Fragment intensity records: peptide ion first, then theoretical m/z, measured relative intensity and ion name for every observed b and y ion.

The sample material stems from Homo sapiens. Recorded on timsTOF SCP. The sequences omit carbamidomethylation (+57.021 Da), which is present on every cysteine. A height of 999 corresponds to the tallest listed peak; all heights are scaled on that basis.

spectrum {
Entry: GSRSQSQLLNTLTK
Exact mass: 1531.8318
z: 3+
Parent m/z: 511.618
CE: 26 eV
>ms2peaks
[301.162, 449] (b3)
[302.146, 554] (b6^2)
[345.213, 406] (y6^2)
[361.245, 380] (y3)
[366.175, 288] (b7^2)
[401.755, 371] (y7^2)
[422.717, 772] (b8^2)
[462.292, 345] (y4)
[509.301, 310] (y9^2)
[516.253, 410] (b5)
[576.335, 999] (y5)
[586.805, 428] (b11^2)
[603.284, 476] (b6)
[689.419, 811] (y6)
[731.343, 523] (b7)
[802.503, 454] (y7)
[844.427, 288] (b8)
[957.511, 188] (b9)
[1017.594, 231] (y9)
}

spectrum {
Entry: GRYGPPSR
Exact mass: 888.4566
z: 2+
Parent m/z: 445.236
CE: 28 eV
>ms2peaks
[214.130, 321] (b2)
[359.204, 365] (y3)
[377.193, 209] (b3)
[434.215, 469] (b4)
[456.257, 402] (y4)
[513.278, 779] (y5)
[531.267, 275] (b5)
[628.320, 290] (b6)
[676.341, 999] (y6)
[715.352, 466] (b7)
}

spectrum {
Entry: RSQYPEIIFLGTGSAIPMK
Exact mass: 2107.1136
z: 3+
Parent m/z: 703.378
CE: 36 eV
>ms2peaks
[278.153, 396] (y2)
[316.661, 490] (b5^2)
[372.199, 738] (b3)
[375.206, 764] (y3)
[381.182, 563] (b6^2)
[437.725, 999] (b7^2)
[488.290, 429] (y4)
[494.267, 831] (b8^2)
[535.262, 570] (b4)
[559.327, 543] (y5)
[561.305, 670] (y11^2)
[567.801, 738] (b9^2)
[624.343, 570] (b10^2)
[646.359, 764] (y6)
[703.377, 215] (b12^2)
[703.381, 416] (y7)
[761.358, 442] (b6)
[804.428, 215] (y8)
[861.450, 577] (y9)
[874.442, 583] (b7)
[974.534, 188] (y10)
[981.511, 691] (b18^2)
[987.526, 764] (b8)
[1121.602, 463] (y11)
[1134.594, 590] (b9)
[1304.700, 623] (b11)
}

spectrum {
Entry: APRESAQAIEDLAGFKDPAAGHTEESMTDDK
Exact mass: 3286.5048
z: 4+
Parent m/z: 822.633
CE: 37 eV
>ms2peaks
[262.140, 391] (y2)
[377.167, 417] (y3)
[406.206, 783] (b8^2)
[462.749, 278] (b9^2)
[478.214, 376] (y4)
[527.270, 407] (b10^2)
[584.783, 803] (b11^2)
[596.743, 427] (y10^2)
[612.310, 319] (b6)
[641.325, 577] (b12^2)
[660.772, 587] (y12^2)
[676.844, 999] (b13^2)
[696.287, 525] (y6)
[696.291, 530] (y13^2)
[705.355, 675] (b14^2)
[740.369, 633] (b7)
[744.817, 556] (y14^2)
[811.406, 469] (b8)
[825.329, 258] (y7)
[900.450, 608] (b17^2)
[924.490, 242] (b9)
[939.912, 628] (y17^2)
[954.372, 288] (y8)
[968.423, 350] (y18^2)
[1003.942, 721] (y19^2)
[1020.013, 577] (b20^2)
[1048.524, 366] (b21^2)
[1053.532, 46] (b10)
[1055.420, 566] (y9)
[1168.559, 371] (b11)
[1182.518, 546] (y22^2)
[1488.627, 206] (y14)
}